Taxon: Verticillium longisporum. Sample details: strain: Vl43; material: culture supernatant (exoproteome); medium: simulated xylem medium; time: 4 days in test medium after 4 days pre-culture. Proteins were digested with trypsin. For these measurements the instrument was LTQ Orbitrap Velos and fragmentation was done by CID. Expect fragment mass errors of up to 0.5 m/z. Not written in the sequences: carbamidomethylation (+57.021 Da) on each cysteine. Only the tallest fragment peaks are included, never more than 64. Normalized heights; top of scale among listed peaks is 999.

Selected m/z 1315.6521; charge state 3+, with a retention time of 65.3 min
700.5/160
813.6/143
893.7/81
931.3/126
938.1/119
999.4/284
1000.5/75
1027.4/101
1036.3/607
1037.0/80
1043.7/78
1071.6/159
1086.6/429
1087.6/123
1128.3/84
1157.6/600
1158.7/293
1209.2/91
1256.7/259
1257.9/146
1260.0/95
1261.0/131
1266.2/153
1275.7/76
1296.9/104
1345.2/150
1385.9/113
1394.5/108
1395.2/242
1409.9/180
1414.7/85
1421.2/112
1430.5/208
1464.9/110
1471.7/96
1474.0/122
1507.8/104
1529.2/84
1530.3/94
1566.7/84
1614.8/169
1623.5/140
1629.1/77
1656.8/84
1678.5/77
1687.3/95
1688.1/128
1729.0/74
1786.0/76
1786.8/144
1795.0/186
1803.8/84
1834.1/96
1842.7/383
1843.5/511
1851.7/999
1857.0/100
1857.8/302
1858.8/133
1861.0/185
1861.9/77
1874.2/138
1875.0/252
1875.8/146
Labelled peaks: 700.5 y6, 813.6 y7 +I, 999.4 y8 +W, 1086.6 y9 +S, 1157.6 y10 +A, 1256.7 y11 +V, 1414.7 y13 +SA, 1861.0 y17, 1036.3 y19^2 +PL, 1071.6 y20^2 +A, 1260.0 y23^2 +TEF, 1409.9 y25^2 +WL, 1507.8 y27^2 +PV, 1629.1 y30^2 +GGK, 1656.8 b15, 1803.8 b16 +F, 1875.0 b17 +A, 938.1 b17^2, 1266.2 b23^2, 1345.2 b25^2 +SA, 1430.5 b27^2 +VA, 1474.0 b28^2 +S, 1566.7 b29^2 +W, 1623.5 b30^2 +I, 1687.3 b31^2 +Q, 1795.0 b33^2 +TN, 1851.7 b34^2 +I, 1857.0 b17-H2O, 1857.8 b17-NH3, 1421.2 b27-H2O^2, 1464.9 b28-H2O^2, 1678.5 b31-H2O^2, 1729.0 b32-H2O^2, 1842.7 b34-H2O^2, 931.3 b9 or y17^2, 1087.6 y9 iso1, 1158.7 y10 iso1, 1257.9 y11 iso1, 1858.8 b17-NH3 iso1, 1861.9 y17 iso1, 1875.8 b17 iso1
Matches:
1. QASEICGGKPVWLTEFAPLSEDDSAVASWIQTNIPK (0.99)
Theoretical neutral mass: 3943.9302 Da
Matched intensity: 74%
Backbone bonds with an ion: 18 of 35
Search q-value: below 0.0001
Measured neutral mass: 3943.934 Da